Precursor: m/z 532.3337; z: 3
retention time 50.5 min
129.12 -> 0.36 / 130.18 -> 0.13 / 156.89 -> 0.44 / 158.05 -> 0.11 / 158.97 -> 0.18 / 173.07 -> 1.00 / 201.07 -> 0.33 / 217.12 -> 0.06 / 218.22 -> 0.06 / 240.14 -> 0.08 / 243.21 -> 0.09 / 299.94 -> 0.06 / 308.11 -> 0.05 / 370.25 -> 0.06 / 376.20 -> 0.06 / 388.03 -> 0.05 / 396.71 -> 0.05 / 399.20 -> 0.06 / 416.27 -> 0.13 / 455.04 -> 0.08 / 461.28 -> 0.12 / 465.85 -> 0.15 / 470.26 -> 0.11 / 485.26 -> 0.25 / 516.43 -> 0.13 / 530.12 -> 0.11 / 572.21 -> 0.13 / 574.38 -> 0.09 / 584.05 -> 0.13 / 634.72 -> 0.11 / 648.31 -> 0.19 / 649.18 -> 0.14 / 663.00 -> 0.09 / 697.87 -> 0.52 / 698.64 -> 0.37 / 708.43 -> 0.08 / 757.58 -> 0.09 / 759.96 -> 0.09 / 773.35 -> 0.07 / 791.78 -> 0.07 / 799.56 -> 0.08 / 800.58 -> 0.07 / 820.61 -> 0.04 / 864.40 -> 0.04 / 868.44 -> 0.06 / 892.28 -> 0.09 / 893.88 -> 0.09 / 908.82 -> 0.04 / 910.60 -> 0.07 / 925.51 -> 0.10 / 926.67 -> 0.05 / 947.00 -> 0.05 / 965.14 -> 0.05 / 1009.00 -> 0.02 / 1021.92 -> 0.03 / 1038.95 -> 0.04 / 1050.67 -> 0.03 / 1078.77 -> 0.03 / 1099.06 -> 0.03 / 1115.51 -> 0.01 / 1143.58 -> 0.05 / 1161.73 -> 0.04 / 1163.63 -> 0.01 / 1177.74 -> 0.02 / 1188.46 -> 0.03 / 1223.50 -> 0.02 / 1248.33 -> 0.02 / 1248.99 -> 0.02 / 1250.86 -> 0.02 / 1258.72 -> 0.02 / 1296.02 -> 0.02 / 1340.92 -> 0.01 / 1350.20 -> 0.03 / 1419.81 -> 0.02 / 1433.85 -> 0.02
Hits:
- SIVEKIQAKLPGIAK	near certain
Theoretical neutral mass: 1593.9818 Da
Precursor mass error: -1.6 ppm
Intensity explained: 43%
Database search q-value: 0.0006
Residues whose order the peaks leave open: S1-I2, K5-I6, A8-L10, G12-I13, A14-K15
Fragment annotation: y2+ (218.22) | y4+ (388.03) | y5+ (485.26) | y8++ (399.20) | y9+ (925.51) | y11++ (584.05) | y12++ (648.31) | y13++ (697.87) | y13+++ (465.85) | b2+ (201.07) | y1-H2O+ (129.12) | y4-H2O+ (370.25) | a2+ (173.07) | y5++ or y7+++ (243.21) | y9+ iso1 (926.67)

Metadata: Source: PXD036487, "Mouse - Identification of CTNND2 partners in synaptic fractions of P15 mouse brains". Sample from Mus musculus. The sample: strain: Swiss; material: brain synaptic membrane fraction; time: postnatal day 15. Protein cleavage by trypsin. Peptides were fragmented with HCD and the spectra were recorded on Orbitrap Fusion. Expect fragment mass errors of up to 0.5 m/z.